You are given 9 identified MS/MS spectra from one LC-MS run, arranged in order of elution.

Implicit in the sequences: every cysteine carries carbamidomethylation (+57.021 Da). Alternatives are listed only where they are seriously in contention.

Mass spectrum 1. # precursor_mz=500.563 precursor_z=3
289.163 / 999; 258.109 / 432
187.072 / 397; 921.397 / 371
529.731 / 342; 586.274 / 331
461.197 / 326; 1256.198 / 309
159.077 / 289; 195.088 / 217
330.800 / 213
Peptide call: ADAAIHGHGHEDNR (0.90)
Mods: none
Protein match: Cytochrome c oxidase subunit 1 (ctaD, Q5LTN0)
Taxon: Ruegeria pomeroyi
What each peak is:
289.163 / 999 (y2); 258.109 / 432 (b3)
187.072 / 397 (b2); 921.397 / 371 (y8)
529.731 / 342 (y9²⁺); 586.274 / 331 (y10²⁺)
461.197 / 326 (y8²⁺); 1256.198 / 309 (?)
159.077 / 289 (a2); 195.088 / 217 (internal HG)
330.800 / 213 (?)

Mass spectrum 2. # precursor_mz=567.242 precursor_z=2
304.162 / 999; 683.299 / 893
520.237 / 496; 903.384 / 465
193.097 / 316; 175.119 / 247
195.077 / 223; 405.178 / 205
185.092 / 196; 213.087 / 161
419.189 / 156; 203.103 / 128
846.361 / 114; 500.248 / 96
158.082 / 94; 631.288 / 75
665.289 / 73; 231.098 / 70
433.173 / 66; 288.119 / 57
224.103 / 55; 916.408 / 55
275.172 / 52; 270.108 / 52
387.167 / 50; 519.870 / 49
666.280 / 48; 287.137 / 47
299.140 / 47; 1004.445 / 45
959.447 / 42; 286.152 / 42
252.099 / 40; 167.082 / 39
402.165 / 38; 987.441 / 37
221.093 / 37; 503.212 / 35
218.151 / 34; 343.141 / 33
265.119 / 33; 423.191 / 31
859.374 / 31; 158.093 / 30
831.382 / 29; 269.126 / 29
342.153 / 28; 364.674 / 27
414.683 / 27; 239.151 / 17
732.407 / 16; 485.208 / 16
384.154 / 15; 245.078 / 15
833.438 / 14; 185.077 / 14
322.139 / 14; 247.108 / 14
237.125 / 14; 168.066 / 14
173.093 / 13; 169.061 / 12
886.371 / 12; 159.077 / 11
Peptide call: ETGYYTDER (0.99)
Mods: none
Protein match: Transcriptional regulator, LuxR family (SPO1012, Q5LUP1)
Taxon: Ruegeria pomeroyi
What each peak is:
304.162 / 999 (y2); 683.299 / 893 (y5)
520.237 / 496 (y4); 903.384 / 465 (y7)
193.097 / 316 (internal GY-CO); 175.119 / 247 (y1)
195.077 / 223 (?); 405.178 / 205 (?)
185.092 / 196 (?); 213.087 / 161 (b2-H2O)
419.189 / 156 (y3); 203.103 / 128 (a2)
846.361 / 114 (y6); 500.248 / 96 (?)
158.082 / 94 (?); 631.288 / 75 (?)
665.289 / 73 (y5-H2O); 231.098 / 70 (b2)
433.173 / 66 (b4-H2O); 288.119 / 57 (b3)
224.103 / 55 (?); 916.408 / 55 (?)
275.172 / 52 (?); 270.108 / 52 (b3-H2O)
387.167 / 50 (?); 519.870 / 49 (?)
666.280 / 48 (y5-NH3); 287.137 / 47 (y2-NH3)
299.140 / 47 (?); 1004.445 / 45 (?)
959.447 / 42 (?); 286.152 / 42 (y2-H2O)
252.099 / 40 (?); 167.082 / 39 (?)
402.165 / 38 (y3-NH3); 987.441 / 37 (?)
221.093 / 37 (internal GY); 503.212 / 35 (y4-NH3)
218.151 / 34 (?); 343.141 / 33 (?)
265.119 / 33 (internal YT); 423.191 / 31 (?)
859.374 / 31 (?); 158.093 / 30 (y1-NH3)
831.382 / 29 (?); 269.126 / 29 (?)
342.153 / 28 (y5²⁺); 364.674 / 27 (?)
414.683 / 27 (y6-H2O²⁺); 239.151 / 17 (?)
732.407 / 16 (?); 485.208 / 16 (?)
384.154 / 15 (internal GYY); 245.078 / 15 (internal DE)
833.438 / 14 (?); 185.077 / 14 (?)
322.139 / 14 (internal TGY); 247.108 / 14 (internal YT-H2O)
237.125 / 14 (internal YT-CO); 168.066 / 14 (?)
173.093 / 13 (?); 169.061 / 12 (?)
886.371 / 12 (?); 159.077 / 11 (internal TG)
Likely co-fragmented peptide: VREDMPMGAK (2+), giving 218.151 (y2) | 275.172 (y3) | 500.248 (b4) | 631.288 (b5) | 916.408 (b8) | 987.441 (b9)

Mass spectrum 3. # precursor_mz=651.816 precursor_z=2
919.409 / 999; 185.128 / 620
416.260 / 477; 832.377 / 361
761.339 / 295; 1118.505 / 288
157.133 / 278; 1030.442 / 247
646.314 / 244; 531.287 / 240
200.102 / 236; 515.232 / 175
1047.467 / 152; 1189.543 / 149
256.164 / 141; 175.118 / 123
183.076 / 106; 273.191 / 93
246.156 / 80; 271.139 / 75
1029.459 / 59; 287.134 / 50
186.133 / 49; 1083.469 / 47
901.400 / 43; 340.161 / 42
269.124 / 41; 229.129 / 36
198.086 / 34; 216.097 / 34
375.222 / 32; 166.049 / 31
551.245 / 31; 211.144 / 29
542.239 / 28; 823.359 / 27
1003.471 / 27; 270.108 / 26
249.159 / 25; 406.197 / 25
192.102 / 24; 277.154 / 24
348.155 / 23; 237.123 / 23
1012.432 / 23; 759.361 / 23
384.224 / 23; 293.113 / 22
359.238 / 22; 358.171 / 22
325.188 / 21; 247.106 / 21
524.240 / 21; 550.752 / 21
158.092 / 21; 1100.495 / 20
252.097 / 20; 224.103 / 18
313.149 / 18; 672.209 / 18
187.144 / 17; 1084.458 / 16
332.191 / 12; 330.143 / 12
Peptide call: IAAQSADDDGLAR (0.99)
Mods: none
Protein match: TPR/sulfotransferase domain protein (SPO2903, Q5LPE5)
Taxon: Ruegeria pomeroyi
What each peak is:
919.409 / 999 (y9); 185.128 / 620 (b2)
416.260 / 477 (y4); 832.377 / 361 (y8)
761.339 / 295 (y7); 1118.505 / 288 (y11)
157.133 / 278 (a2); 1030.442 / 247 (y10-NH3)
646.314 / 244 (y6); 531.287 / 240 (y5)
200.102 / 236 (internal AQ); 515.232 / 175 (y10-H2O²⁺)
1047.467 / 152 (y10); 1189.543 / 149 (y12)
256.164 / 141 (b3); 175.118 / 123 (y1)
183.076 / 106 (?); 273.191 / 93 (?)
246.156 / 80 (y2); 271.139 / 75 (internal AAQ)
1029.459 / 59 (y10-H2O); 287.134 / 50 (internal AQS)
186.133 / 49 (b2 isotope); 1083.469 / 47 (?)
901.400 / 43 (y9-H2O); 340.161 / 42 (?)
269.124 / 41 (internal AQS-H2O); 229.129 / 36 (y2-NH3)
198.086 / 34 (internal QS-H2O); 216.097 / 34 (internal QS)
375.222 / 32 (?); 166.049 / 31 (?)
551.245 / 31 (y11-NH3²⁺); 211.144 / 29 (?)
542.239 / 28 (?); 823.359 / 27 (?)
1003.471 / 27 (?); 270.108 / 26 (?)
249.159 / 25 (?); 406.197 / 25 (?)
192.102 / 24 (?); 277.154 / 24 (?)
348.155 / 23 (?); 237.123 / 23 (?)
1012.432 / 23 (?); 759.361 / 23 (?)
384.224 / 23 (b4); 293.113 / 22 (?)
359.238 / 22 (y3); 358.171 / 22 (internal AAQS)
325.188 / 21 (?); 247.106 / 21 (?)
524.240 / 21 (y10²⁺); 550.752 / 21 (y11-H2O²⁺)
158.092 / 21 (y1-NH3); 1100.495 / 20 (y11-H2O)
252.097 / 20 (?); 224.103 / 18 (?)
313.149 / 18 (?); 672.209 / 18 (?)
187.144 / 17 (?); 1084.458 / 16 (?)
332.191 / 12 (?); 330.143 / 12 (?)

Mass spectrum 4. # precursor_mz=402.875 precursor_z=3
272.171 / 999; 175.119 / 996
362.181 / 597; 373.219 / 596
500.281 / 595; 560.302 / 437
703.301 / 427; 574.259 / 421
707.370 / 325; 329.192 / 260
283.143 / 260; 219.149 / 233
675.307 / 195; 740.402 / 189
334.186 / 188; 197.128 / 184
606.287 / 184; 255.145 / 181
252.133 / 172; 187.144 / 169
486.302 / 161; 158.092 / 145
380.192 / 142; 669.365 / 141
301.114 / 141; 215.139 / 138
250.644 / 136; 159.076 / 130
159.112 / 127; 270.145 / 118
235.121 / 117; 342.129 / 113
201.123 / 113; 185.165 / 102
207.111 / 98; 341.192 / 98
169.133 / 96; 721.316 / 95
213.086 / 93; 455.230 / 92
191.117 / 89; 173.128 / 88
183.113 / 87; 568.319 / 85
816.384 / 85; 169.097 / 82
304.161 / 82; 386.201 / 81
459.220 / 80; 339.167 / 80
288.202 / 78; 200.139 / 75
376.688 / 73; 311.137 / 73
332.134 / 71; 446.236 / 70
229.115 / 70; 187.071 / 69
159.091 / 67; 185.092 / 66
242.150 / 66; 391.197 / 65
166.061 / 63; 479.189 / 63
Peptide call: EIHPDELTPR (0.99)
Mods: none
Protein match: DNA mismatch repair protein MutS (mutS, Q5LWH0)
Taxon: Ruegeria pomeroyi
What each peak is:
272.171 / 999 (y2); 175.119 / 996 (y1)
362.181 / 597 (b3-H2O); 373.219 / 596 (y3)
500.281 / 595 (?); 560.302 / 437 (?)
703.301 / 427 (b6-H2O); 574.259 / 421 (b5-H2O)
707.370 / 325 (?); 329.192 / 260 (?)
283.143 / 260 (?); 219.149 / 233 (?)
675.307 / 195 (?); 740.402 / 189 (?)
334.186 / 188 (?); 197.128 / 184 (?)
606.287 / 184 (?); 255.145 / 181 (y2-NH3)
252.133 / 172 (?); 187.144 / 169 (?)
486.302 / 161 (y4); 158.092 / 145 (y1-NH3)
380.192 / 142 (b3); 669.365 / 141 (?)
301.114 / 141 (?); 215.139 / 138 (a2)
250.644 / 136 (?); 159.076 / 130 (?)
159.112 / 127 (?); 270.145 / 118 (?)
235.121 / 117 (?); 342.129 / 113 (internal PDE)
201.123 / 113 (?); 185.165 / 102 (?)
207.111 / 98 (?); 341.192 / 98 (?)
169.133 / 96 (?); 721.316 / 95 (b6)
213.086 / 93 (internal PD); 455.230 / 92 (?)
191.117 / 89 (?); 173.128 / 88 (?)
183.113 / 87 (?); 568.319 / 85 (?)
816.384 / 85 (b7-H2O); 169.097 / 82 (?)
304.161 / 82 (?); 386.201 / 81 (?)
459.220 / 80 (b8-H2O²⁺); 339.167 / 80 (?)
288.202 / 78 (?); 200.139 / 75 (?)
376.688 / 73 (?); 311.137 / 73 (?)
332.134 / 71 (?); 446.236 / 70 (?)
229.115 / 70 (?); 187.071 / 69 (?)
159.091 / 67 (?); 185.092 / 66 (internal PD-CO)
242.150 / 66 (?); 391.197 / 65 (?)
166.061 / 63 (?); 479.189 / 63 (internal HPDE)

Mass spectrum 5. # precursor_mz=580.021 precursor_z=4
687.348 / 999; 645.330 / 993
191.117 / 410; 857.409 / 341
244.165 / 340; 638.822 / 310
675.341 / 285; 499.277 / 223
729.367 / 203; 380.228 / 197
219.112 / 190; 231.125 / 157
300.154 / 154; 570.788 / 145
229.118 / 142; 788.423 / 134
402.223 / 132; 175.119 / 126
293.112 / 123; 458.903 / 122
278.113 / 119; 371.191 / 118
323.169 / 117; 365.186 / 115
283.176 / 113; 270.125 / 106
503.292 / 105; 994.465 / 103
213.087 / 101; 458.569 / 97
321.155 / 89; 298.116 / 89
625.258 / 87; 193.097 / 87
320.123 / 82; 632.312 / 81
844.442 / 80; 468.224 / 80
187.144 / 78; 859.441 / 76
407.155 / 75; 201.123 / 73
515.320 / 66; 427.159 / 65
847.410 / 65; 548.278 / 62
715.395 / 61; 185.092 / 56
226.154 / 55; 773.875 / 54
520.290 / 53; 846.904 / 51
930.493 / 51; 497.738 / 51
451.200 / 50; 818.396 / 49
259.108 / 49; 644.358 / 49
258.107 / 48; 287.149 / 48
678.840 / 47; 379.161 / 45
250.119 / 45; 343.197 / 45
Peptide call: FAGGYEFGDPPGKHPDPSGQTR (0.90)
Mods: none
Protein match: Uncharacterized protein (SPO0628a, V5UYD9)
Taxon: Ruegeria pomeroyi
What each peak is:
687.348 / 999 (y13²⁺); 645.330 / 993 (y6)
191.117 / 410 (a2); 857.409 / 341 (y8)
244.165 / 340 (?); 638.822 / 310 (y12²⁺)
675.341 / 285 (?); 499.277 / 223 (?)
729.367 / 203 (?); 380.228 / 197 (internal PPGK)
219.112 / 190 (b2); 231.125 / 157 (y4²⁺)
300.154 / 154 (?); 570.788 / 145 (?)
229.118 / 142 (?); 788.423 / 134 (?)
402.223 / 132 (?); 175.119 / 126 (y1)
293.112 / 123 (internal YE); 458.903 / 122 (y13³⁺ isotope)
278.113 / 119 (internal GGY); 371.191 / 118 (?)
323.169 / 117 (y6²⁺); 365.186 / 115 (?)
283.176 / 113 (internal PGK); 270.125 / 106 (?)
503.292 / 105 (?); 994.465 / 103 (y9)
213.087 / 101 (internal DP); 458.569 / 97 (y13³⁺)
321.155 / 89 (?); 298.116 / 89 (?)
625.258 / 87 (b6); 193.097 / 87 (?)
320.123 / 82 (internal FGD); 632.312 / 81 (internal PGKHPD)
844.442 / 80 (?); 468.224 / 80 (?)
187.144 / 78 (?); 859.441 / 76 (?)
407.155 / 75 (internal GGYE); 201.123 / 73 (?)
515.320 / 66 (?); 427.159 / 65 (?)
847.410 / 65 (y16²⁺ isotope); 548.278 / 62 (y5)
715.395 / 61 (?); 185.092 / 56 (internal PS)
226.154 / 55 (?); 773.875 / 54 (?)
520.290 / 53 (?); 846.904 / 51 (y16²⁺)
930.493 / 51 (?); 497.738 / 51 (y9²⁺)
451.200 / 50 (?); 818.396 / 49 (?)
259.108 / 49 (?); 644.358 / 49 (?)
258.107 / 48 (?); 287.149 / 48 (?)
678.840 / 47 (y13-NH3²⁺); 379.161 / 45 (?)
250.119 / 45 (?); 343.197 / 45 (?)

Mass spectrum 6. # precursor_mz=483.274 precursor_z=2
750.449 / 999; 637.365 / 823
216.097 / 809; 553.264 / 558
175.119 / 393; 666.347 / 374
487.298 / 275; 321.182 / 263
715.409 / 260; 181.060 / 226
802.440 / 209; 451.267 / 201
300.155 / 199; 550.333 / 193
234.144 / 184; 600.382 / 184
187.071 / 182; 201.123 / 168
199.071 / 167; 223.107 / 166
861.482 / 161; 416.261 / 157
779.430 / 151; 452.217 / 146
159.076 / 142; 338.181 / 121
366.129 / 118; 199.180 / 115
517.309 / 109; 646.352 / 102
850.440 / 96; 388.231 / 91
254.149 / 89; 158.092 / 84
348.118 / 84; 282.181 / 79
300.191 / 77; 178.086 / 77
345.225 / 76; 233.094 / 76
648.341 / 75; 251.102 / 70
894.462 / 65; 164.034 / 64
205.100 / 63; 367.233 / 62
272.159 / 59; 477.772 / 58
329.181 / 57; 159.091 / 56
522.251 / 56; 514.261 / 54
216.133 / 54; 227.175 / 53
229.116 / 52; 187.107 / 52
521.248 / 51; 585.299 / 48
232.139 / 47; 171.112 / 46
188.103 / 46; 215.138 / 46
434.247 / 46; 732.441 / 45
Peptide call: SQLSVIYR (0.99)
Mods: none
Protein match: S-adenosylmethionine synthase (metK, Q5LLL2)
Taxon: Ruegeria pomeroyi
What each peak is:
750.449 / 999 (y6); 637.365 / 823 (y5)
216.097 / 809 (b2); 553.264 / 558 (?)
175.119 / 393 (y1); 666.347 / 374 (?)
487.298 / 275 (?); 321.182 / 263 (?)
715.409 / 260 (?); 181.060 / 226 (?)
802.440 / 209 (?); 451.267 / 201 (y3)
300.155 / 199 (?); 550.333 / 193 (y4)
234.144 / 184 (?); 600.382 / 184 (?)
187.071 / 182 (?); 201.123 / 168 (internal LS)
199.071 / 167 (b2-NH3); 223.107 / 166 (?)
861.482 / 161 (y7-NH3); 416.261 / 157 (?)
779.430 / 151 (?); 452.217 / 146 (?)
159.076 / 142 (?); 338.181 / 121 (y2)
366.129 / 118 (?); 199.180 / 115 (?)
517.309 / 109 (?); 646.352 / 102 (?)
850.440 / 96 (?); 388.231 / 91 (?)
254.149 / 89 (?); 158.092 / 84 (y1-NH3)
348.118 / 84 (?); 282.181 / 79 (internal LSV-H2O)
300.191 / 77 (internal LSV); 178.086 / 77 (?)
345.225 / 76 (?); 233.094 / 76 (?)
648.341 / 75 (?); 251.102 / 70 (?)
894.462 / 65 (?); 164.034 / 64 (?)
205.100 / 63 (?); 367.233 / 62 (?)
272.159 / 59 (?); 477.772 / 58 (?)
329.181 / 57 (b3); 159.091 / 56 (?)
522.251 / 56 (?); 514.261 / 54 (?)
216.133 / 54 (?); 227.175 / 53 (?)
229.116 / 52 (?); 187.107 / 52 (internal SV)
521.248 / 51 (?); 585.299 / 48 (?)
232.139 / 47 (?); 171.112 / 46 (?)
188.103 / 46 (a2); 215.138 / 46 (?)
434.247 / 46 (?); 732.441 / 45 (y6-H2O)
Likely co-fragmented peptide: ADLLTMSSK (2+), giving 187.071 (b2) | 234.144 (y2) | 300.155 (b3) | 452.217 (y4) | 553.264 (y5) | 666.347 (y6) | 779.430 (y7) | 894.462 (y8)

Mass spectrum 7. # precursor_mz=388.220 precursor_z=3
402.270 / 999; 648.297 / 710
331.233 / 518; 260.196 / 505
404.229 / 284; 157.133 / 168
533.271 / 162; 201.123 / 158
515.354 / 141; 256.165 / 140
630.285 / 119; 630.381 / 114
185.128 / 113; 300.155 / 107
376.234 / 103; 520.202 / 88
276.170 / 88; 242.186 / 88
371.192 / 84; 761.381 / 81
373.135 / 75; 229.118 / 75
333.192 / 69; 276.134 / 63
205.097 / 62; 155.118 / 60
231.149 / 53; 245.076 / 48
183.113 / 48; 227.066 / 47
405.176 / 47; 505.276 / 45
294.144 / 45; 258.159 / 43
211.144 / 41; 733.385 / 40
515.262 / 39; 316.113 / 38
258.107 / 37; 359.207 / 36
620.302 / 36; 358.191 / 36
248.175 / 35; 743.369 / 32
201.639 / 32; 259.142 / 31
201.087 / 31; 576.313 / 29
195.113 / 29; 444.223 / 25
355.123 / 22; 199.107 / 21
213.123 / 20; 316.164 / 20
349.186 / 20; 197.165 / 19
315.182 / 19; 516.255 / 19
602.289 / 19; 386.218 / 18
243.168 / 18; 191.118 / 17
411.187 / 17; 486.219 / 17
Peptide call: KFGAEDLAALK (0.99)
Mods: none
Protein match: Trigger factor (tig, Q5LR43)
Taxon: Ruegeria pomeroyi
What each peak is:
402.270 / 999 (y4); 648.297 / 710 (b6)
331.233 / 518 (y3); 260.196 / 505 (y2)
404.229 / 284 (b4); 157.133 / 168 (internal LA-CO)
533.271 / 162 (b5); 201.123 / 158 (internal DL-CO)
515.354 / 141 (y5); 256.165 / 140 (internal LAA)
630.285 / 119 (b6-H2O); 630.381 / 114 (y6)
185.128 / 113 (internal LA); 300.155 / 107 (internal DLA)
376.234 / 103 (a4); 520.202 / 88 (?)
276.170 / 88 (b2); 242.186 / 88 (y2-H2O)
371.192 / 84 (internal DLAA); 761.381 / 81 (b7)
373.135 / 75 (internal GAED); 229.118 / 75 (internal DL)
333.192 / 69 (b3); 276.134 / 63 (internal FGA)
205.097 / 62 (internal FG); 155.118 / 60 (?)
231.149 / 53 (?); 245.076 / 48 (internal ED)
183.113 / 48 (?); 227.066 / 47 (internal ED-H2O)
405.176 / 47 (internal FGAE); 505.276 / 45 (a5)
294.144 / 45 (?); 258.159 / 43 (b2-H2O)
211.144 / 41 (?); 733.385 / 40 (a7)
515.262 / 39 (b5-H2O); 316.113 / 38 (internal AED)
258.107 / 37 (internal GAE); 359.207 / 36 (?)
620.302 / 36 (a6); 358.191 / 36 (?)
248.175 / 35 (a2); 743.369 / 32 (b7-H2O)
201.639 / 32 (y4²⁺); 259.142 / 31 (b2-NH3)
201.087 / 31 (internal AE); 576.313 / 29 (?)
195.113 / 29 (?); 444.223 / 25 (?)
355.123 / 22 (?); 199.107 / 21 (?)
213.123 / 20 (?); 316.164 / 20 (b3-NH3)
349.186 / 20 (?); 197.165 / 19 (?)
315.182 / 19 (b3-H2O); 516.255 / 19 (?)
602.289 / 19 (?); 386.218 / 18 (b4-H2O)
243.168 / 18 (y2-NH3); 191.118 / 17 (?)
411.187 / 17 (?); 486.219 / 17 (?)

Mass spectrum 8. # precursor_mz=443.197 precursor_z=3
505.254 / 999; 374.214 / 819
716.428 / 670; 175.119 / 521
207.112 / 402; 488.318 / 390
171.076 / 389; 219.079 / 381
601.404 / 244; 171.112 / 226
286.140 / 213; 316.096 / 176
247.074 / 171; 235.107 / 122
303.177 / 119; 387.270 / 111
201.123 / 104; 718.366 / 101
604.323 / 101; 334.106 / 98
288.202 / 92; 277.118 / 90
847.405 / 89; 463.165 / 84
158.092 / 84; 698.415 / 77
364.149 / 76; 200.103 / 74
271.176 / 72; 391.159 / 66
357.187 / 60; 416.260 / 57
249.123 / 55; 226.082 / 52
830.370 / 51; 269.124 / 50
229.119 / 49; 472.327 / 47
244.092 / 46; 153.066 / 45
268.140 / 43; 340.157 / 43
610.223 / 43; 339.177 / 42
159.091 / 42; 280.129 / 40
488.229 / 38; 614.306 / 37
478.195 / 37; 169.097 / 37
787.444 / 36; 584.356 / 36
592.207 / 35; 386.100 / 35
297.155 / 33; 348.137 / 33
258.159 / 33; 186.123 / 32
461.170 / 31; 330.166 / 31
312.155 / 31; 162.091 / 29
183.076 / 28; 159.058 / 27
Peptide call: DMSFENVMAQR (0.99)
Mods: none
Protein match: Protein-export protein SecB (secB, Q5LLN4)
Taxon: Ruegeria pomeroyi
What each peak is:
505.254 / 999 (y4); 374.214 / 819 (y3)
716.428 / 670 (?); 175.119 / 521 (y1)
207.112 / 402 (internal SF-CO); 488.318 / 390 (?)
171.076 / 389 (?); 219.079 / 381 (a2)
601.404 / 244 (?); 171.112 / 226 (?)
286.140 / 213 (?); 316.096 / 176 (b3-H2O)
247.074 / 171 (b2); 235.107 / 122 (internal SF)
303.177 / 119 (y2); 387.270 / 111 (?)
201.123 / 104 (?); 718.366 / 101 (y6)
604.323 / 101 (y5); 334.106 / 98 (b3)
288.202 / 92 (?); 277.118 / 90 (internal FE)
847.405 / 89 (y7); 463.165 / 84 (b4-H2O)
158.092 / 84 (y1-NH3); 698.415 / 77 (?)
364.149 / 76 (internal SFE); 200.103 / 74 (internal AQ)
271.176 / 72 (?); 391.159 / 66 (internal FEN)
357.187 / 60 (y3-NH3); 416.260 / 57 (?)
249.123 / 55 (internal FE-CO); 226.082 / 52 (internal EN-H2O)
830.370 / 51 (?); 269.124 / 50 (?)
229.119 / 49 (?); 472.327 / 47 (?)
244.092 / 46 (internal EN); 153.066 / 45 (?)
268.140 / 43 (?); 340.157 / 43 (?)
610.223 / 43 (b5); 339.177 / 42 (?)
159.091 / 42 (?); 280.129 / 40 (?)
488.229 / 38 (y4-NH3); 614.306 / 37 (?)
478.195 / 37 (internal SFEN); 169.097 / 37 (?)
787.444 / 36 (?); 584.356 / 36 (?)
592.207 / 35 (b5-H2O); 386.100 / 35 (?)
297.155 / 33 (?); 348.137 / 33 (?)
258.159 / 33 (?); 186.123 / 32 (?)
461.170 / 31 (?); 330.166 / 31 (?)
312.155 / 31 (?); 162.091 / 29 (?)
183.076 / 28 (?); 159.058 / 27 (?)

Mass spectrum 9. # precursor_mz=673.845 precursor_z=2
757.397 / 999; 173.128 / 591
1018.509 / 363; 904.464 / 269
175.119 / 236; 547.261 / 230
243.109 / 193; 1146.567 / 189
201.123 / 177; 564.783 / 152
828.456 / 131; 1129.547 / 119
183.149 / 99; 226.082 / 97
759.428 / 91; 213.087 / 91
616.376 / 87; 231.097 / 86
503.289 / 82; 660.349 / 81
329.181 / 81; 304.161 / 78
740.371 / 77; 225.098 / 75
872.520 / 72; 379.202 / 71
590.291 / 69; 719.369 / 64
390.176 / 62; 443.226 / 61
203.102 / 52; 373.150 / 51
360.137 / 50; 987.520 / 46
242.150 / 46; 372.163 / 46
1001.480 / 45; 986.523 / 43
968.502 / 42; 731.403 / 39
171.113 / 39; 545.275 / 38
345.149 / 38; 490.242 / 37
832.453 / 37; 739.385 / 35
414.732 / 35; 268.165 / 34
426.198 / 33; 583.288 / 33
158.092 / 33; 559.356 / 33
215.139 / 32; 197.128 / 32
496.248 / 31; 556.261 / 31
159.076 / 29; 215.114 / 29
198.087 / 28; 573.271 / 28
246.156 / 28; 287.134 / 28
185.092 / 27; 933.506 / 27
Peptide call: SIQNFPIGWER (0.99)
Mods: none
What each peak is:
757.397 / 999 (y6); 173.128 / 591 (a2)
1018.509 / 363 (y8); 904.464 / 269 (y7)
175.119 / 236 (y1); 547.261 / 230 (y4)
243.109 / 193 (internal QN); 1146.567 / 189 (y9)
201.123 / 177 (b2); 564.783 / 152 (y9-H2O²⁺)
828.456 / 131 (?); 1129.547 / 119 (y9-NH3)
183.149 / 99 (?); 226.082 / 97 (?)
759.428 / 91 (?); 213.087 / 91 (?)
616.376 / 87 (?); 231.097 / 86 (?)
503.289 / 82 (?); 660.349 / 81 (y5)
329.181 / 81 (b3); 304.161 / 78 (y2)
740.371 / 77 (y6-NH3); 225.098 / 75 (?)
872.520 / 72 (?); 379.202 / 71 (y6²⁺)
590.291 / 69 (b5); 719.369 / 64 (?)
390.176 / 62 (internal QNF); 443.226 / 61 (b4)
203.102 / 52 (?); 373.150 / 51 (internal GWE)
360.137 / 50 (?); 987.520 / 46 (?)
242.150 / 46 (internal IQ); 372.163 / 46 (?)
1001.480 / 45 (y8-NH3); 986.523 / 43 (?)
968.502 / 42 (?); 731.403 / 39 (?)
171.113 / 39 (internal IG); 545.275 / 38 (?)
345.149 / 38 (?); 490.242 / 37 (y3)
832.453 / 37 (?); 739.385 / 35 (y6-H2O)
414.732 / 35 (?); 268.165 / 34 (internal PIG)
426.198 / 33 (b4-NH3); 583.288 / 33 (internal PIGWE)
158.092 / 33 (y1-NH3); 559.356 / 33 (?)
215.139 / 32 (?); 197.128 / 32 (?)
496.248 / 31 (?); 556.261 / 31 (?)
159.076 / 29 (?); 215.114 / 29 (internal QN-CO)
198.087 / 28 (?); 573.271 / 28 (b5-NH3)
246.156 / 28 (?); 287.134 / 28 (y2-NH3)
185.092 / 27 (?); 933.506 / 27 (?)
Likely co-fragmented peptide: KFVSAADITVGTPDISLAGR (3+), giving 503.289 (y5) | 616.376 (y6) | 719.369 (b7) | 731.403 (y7) | 828.456 (y8) | 832.453 (b8) | 933.506 (b9) | 986.523 (y10)

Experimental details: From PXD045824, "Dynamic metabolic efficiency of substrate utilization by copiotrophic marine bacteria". The study covers Alteromonas macleodii and Ruegeria pomeroyi DSS-3. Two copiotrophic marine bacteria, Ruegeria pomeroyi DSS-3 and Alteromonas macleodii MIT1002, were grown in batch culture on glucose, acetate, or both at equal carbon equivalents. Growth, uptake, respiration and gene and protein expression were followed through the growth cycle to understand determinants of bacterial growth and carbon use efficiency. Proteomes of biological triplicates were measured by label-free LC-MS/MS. Sample details: strain: DSS-3; material: cells; medium: acetate. Proteins were proteolysed with trypsin. Instrument used: Orbitrap Fusion.